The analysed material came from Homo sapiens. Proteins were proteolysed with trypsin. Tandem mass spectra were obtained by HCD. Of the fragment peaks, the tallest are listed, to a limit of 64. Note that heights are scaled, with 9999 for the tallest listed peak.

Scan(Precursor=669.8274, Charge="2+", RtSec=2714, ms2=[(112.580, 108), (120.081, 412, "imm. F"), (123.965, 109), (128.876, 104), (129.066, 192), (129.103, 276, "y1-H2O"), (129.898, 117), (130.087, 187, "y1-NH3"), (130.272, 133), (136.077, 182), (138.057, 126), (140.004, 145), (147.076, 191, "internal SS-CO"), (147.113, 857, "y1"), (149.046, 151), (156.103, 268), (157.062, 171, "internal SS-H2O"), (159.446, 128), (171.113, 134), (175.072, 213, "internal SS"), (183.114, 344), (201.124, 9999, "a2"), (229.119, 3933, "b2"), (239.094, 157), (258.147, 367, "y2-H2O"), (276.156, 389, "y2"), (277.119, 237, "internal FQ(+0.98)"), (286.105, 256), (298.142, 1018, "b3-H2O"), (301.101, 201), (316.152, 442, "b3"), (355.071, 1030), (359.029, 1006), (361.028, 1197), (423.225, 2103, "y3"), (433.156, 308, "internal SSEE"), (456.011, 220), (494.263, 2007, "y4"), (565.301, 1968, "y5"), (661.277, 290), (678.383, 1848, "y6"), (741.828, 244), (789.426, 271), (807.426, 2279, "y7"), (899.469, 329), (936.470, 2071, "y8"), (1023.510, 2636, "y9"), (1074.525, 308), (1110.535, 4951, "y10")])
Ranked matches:
1. DLSSEELAAFQ(+0.98)K: almost certain, 99%
Modified residues: deamidation on Q11; Theoretical neutral mass: 1337.6351 Da; Precursor mass error: +3.9 ppm; Intensity explained: 83%; Bond coverage: 10 of 11; Protein match: Large ribosomal subunit protein uL11m (MRPL11, Q9Y3B7); Protein positions: 158-169; Measured neutral mass: 1337.640 Da; Order taken from the database: D1-L2